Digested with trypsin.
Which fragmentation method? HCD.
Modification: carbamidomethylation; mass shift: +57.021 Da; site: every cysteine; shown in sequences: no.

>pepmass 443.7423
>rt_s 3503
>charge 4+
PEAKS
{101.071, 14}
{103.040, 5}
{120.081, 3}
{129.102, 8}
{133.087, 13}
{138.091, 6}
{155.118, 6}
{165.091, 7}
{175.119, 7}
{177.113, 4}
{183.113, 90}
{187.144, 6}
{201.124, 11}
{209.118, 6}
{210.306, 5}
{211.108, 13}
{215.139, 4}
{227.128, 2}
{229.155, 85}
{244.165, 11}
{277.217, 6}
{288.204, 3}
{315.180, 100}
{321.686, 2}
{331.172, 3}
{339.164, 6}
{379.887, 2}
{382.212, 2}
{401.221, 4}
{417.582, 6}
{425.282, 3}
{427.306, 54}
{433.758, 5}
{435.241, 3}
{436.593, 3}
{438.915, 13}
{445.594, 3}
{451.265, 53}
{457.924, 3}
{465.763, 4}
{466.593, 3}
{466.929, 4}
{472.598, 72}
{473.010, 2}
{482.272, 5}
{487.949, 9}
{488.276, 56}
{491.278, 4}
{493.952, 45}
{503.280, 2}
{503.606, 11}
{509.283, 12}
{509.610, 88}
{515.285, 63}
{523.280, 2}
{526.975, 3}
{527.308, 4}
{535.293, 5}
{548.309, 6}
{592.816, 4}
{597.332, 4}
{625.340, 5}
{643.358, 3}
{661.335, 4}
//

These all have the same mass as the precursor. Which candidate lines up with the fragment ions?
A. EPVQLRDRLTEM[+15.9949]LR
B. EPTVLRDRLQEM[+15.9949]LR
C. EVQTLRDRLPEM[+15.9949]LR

Choose C, EVQTLRDRLPEM[+15.9949]LR.

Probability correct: 0.99
Marked peaks: 101.07 immonium Q, 175.12 y1, 201.12 a2, 211.11 b2-H2O, 288.20 y2, 331.17 y5²⁺, 339.16 b3-H2O, 401.22 y9³⁺, 435.24 y3, 438.92 y10³⁺, 465.76 y7²⁺, 472.60 y11³⁺, 482.27 int(DRLP), 491.28 y8-CH4SO²⁺, 515.29 y12³⁺, 523.28 y8²⁺, 548.31 y13³⁺, 592.82 y9-NH3²⁺, 597.33 y5-CH4SO, 661.34 y5